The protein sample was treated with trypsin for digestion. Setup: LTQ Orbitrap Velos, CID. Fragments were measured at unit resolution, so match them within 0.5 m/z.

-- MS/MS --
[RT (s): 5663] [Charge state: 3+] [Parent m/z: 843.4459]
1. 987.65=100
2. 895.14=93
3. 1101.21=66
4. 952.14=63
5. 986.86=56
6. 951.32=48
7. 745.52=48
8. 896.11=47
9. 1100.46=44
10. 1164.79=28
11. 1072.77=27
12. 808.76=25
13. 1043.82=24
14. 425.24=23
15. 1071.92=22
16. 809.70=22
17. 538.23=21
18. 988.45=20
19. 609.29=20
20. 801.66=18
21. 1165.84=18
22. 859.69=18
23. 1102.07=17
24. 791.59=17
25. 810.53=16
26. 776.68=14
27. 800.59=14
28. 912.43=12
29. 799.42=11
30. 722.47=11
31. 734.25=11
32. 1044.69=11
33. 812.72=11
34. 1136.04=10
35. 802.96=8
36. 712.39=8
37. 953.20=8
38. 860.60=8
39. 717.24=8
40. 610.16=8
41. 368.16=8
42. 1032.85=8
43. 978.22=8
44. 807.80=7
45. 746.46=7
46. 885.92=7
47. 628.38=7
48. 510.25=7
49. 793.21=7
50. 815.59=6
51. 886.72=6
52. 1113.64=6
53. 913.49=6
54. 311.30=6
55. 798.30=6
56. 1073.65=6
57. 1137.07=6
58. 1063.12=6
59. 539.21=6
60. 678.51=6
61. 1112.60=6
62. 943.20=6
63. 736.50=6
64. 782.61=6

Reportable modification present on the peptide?
Yes, it is modified: a heavy SILAC label on K16, a heavy SILAC label on R24 and a heavy SILAC label on K25.

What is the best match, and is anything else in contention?
EAGAGGLAIAVEGPSK[Label:13C(6)15N(2)]AEISFEDR[Label:13C(6)15N(4)]K[Label:13C(6)15N(2)]
ID confidence: confident

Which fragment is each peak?
712.39 is y5 | 799.42 is y6 | 912.43 is y7 | 1112.60 is y9 | 717.24 is y12++ | 745.52 is y13++ | 859.69 is y15++ | 895.14 is y16++ | 951.32 is y17++ | 986.86 is y18++ | 1043.82 is y19++ | 1071.92 is y20++ | 1100.46 is y21++ | 734.25 is y21+++ | 1136.04 is y22++ | 1164.79 is y23++ | 808.76 is b18++ | 885.92 is y16-H2O++ | 1063.12 is y20-H2O++ | 368.16 is b5-H2O | 425.24 is b6-H2O | 538.23 is b7-H2O | 609.29 is b8-H2O | 722.47 is b9-H2O | 539.21 is b7-H2O iso1 | 610.16 is b8-H2O iso1 | 913.49 is y7 iso1

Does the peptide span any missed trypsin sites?
No.

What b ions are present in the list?
b18.

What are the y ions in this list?
y5, y6, y7, y9, y12, y13, y15, y16, y17, y18, y19, y20, y21, y22 and y23.

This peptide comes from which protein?
Filamin-A (FLNA, P21333), residues 2265 to 2289.